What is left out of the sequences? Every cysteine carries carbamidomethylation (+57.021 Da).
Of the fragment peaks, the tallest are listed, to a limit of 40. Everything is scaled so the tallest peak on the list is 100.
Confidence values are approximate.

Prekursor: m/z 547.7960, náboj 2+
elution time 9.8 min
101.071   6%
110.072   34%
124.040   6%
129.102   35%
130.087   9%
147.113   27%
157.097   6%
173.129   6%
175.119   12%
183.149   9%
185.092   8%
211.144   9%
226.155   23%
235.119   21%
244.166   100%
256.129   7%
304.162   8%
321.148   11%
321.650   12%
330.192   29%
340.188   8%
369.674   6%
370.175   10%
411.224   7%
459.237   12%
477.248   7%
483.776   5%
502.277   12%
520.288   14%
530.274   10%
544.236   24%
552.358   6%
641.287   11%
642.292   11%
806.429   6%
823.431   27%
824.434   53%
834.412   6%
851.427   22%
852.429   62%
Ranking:
1. EREEPPLPK | very high, 99%
Modified residues: none
Elemental formula: C48H79N13O16
Calculated mass: 1093.5768 Da
Error: +0.6 ppm
Cleavages seen: 5 of 8
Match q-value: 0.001
Protein match: RNA annealing protein YRA2 (YRA2, P36036)
Species: Saccharomyces cerevisiae
Measured neutral mass: 1093.577 Da
Order not fixed by the main ion series: E1-E4
Explained peaks: 244.17 -> y2; 129.10 -> y1-H2O; 823.43 -> a7; 147.11 -> y1; 544.24 -> b4; 226.16 -> y2-H2O; 851.43 -> b7; 321.15 -> b5^2+; 641.29 -> b5; 130.09 -> y1-NH3; 369.67 -> b6^2+

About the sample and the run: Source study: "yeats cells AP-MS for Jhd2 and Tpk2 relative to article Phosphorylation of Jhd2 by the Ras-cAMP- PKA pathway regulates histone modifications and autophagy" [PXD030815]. In terms of species, the sample is from Saccharomyces cerevisiae. The sample: material: affinity-purified protein complexes from cell lysate; medium: YPD rich medium; time: grown to OD600 1.0; extract: anti-FLAG or IgG bead affinity purification, on-bead trypsin digest. The digesting enzyme was trypsin. Which instrument and fragmentation? Q Exactive HF and HCD.